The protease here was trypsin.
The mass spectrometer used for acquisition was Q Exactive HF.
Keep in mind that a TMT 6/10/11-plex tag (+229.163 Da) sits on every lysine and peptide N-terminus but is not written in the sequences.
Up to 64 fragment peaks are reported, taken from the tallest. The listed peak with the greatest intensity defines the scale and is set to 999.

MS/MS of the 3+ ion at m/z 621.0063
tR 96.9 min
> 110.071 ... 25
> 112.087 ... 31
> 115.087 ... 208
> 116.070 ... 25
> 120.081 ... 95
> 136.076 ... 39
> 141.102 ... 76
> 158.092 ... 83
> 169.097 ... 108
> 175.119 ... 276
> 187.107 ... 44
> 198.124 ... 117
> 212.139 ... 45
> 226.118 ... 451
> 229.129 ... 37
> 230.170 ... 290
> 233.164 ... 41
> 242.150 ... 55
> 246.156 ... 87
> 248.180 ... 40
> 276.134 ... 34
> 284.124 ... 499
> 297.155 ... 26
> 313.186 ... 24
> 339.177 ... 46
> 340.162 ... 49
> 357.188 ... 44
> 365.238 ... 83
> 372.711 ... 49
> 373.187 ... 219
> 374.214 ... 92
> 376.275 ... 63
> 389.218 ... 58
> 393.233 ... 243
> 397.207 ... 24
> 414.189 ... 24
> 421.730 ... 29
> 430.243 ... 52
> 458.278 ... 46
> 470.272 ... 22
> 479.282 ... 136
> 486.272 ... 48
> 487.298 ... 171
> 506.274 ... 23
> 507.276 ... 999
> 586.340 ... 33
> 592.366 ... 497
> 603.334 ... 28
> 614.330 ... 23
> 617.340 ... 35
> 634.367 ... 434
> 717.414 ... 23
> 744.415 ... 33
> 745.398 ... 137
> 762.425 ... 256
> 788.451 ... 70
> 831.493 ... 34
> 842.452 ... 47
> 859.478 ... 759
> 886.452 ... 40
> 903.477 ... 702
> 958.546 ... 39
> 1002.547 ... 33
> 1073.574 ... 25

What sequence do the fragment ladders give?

With m/z 621.0063 and charge 3+, the precursor has a neutral mass of 1859.997 Da.

y series (read from the C-terminus; start 19.018, water plus a proton):
y1 175.119: +156.101 = R
y2 246.156: +71.037 = A
y3 374.214: +128.058 = Q
y4 487.298: +113.084 = L/I
y5 634.367: +147.069 = F
y6 762.425: +128.058 = Q
y7 859.478: +97.053 = P
y8 958.546: +99.068 = V
y9 1073.574: +115.028 = D
How far from the last y ion to MH+? 787.43 = unidentified residues

Beginning at a proton (1.007), read the b ions from the N-terminus:
b1 393.233: +392.226 = Y with the terminal +229.16
b2 507.276: +114.043 = N
b4 717.414: +210.138 = possibly L/I + P
b5 788.451: +71.037 = A
b6 903.477: +115.026 = D
b7 1002.547: +99.070 = V

From these steps alone: YN(210.138 Da)ADVPQFLQAR. L = Leu or Ile.

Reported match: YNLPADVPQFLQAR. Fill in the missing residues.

LP weighs 210.137, for the gap of 210.138.
The whole peptide comes to 1860.010 Da, against 1859.997 measured.

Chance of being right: 99%
Assigned peaks: imm(R-NH3) 112.087, imm(F) 120.081, imm(Y) 136.076, int(PA-CO) 141.102, y(1)-NH3 158.092, int(PA) 169.097, y(1) 175.119, int(PQ-CO) 198.124, int(PQ) 226.118, y(2)-NH3 229.129, cleaved tag 230.170, int(LQ) 242.150, y(2) 246.156, int(QF) 276.134, int(PAD) 284.124, int(LQA) 313.186, y(3)-NH3 357.188, a(1) 365.238, int(PQF) 373.187, y(3) 374.214, int(QFL) 389.218, b(1) 393.233, int(LPAD) 397.207, y(7)-NH3++ 421.730, y(7)++ 430.243, y(4)-NH3 470.272, a(2) 479.282, int(PQFL) 486.272, y(4) 487.298, b(2) 507.276, a(3) 592.366, b(3)-NH3 603.334, int(PQFLQ) 614.330, y(5)-NH3 617.340, y(5) 634.367, b(4) 717.414, y(6)-NH3 745.398, y(6) 762.425, b(5) 788.451, y(7)-NH3 842.452, y(7) 859.478, b(6)-NH3 886.452, b(6) 903.477, y(8) 958.546, b(7) 1002.547, y(9) 1073.574